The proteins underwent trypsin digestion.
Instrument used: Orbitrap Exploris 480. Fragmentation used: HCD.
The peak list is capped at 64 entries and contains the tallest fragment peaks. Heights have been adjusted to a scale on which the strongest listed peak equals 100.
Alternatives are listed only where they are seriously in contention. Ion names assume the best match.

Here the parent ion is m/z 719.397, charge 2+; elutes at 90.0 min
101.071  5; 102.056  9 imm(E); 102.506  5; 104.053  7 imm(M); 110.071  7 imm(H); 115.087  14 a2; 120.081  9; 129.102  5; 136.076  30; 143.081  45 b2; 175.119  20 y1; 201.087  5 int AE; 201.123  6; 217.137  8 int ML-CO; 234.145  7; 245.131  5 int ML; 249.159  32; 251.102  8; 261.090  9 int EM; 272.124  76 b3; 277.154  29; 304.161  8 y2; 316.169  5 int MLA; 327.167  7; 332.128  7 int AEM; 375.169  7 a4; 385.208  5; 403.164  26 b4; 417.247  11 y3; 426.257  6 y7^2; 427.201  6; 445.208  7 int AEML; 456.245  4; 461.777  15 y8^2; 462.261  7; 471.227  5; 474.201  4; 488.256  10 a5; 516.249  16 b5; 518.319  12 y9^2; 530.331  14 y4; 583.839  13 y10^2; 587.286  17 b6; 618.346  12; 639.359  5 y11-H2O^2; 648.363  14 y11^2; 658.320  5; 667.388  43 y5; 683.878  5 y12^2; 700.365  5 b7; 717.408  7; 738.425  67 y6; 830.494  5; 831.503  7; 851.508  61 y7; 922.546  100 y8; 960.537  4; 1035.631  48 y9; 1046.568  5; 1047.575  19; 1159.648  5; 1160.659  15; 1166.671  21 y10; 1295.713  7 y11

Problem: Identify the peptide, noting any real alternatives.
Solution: AAEMLALAHLLER
Reliability: firm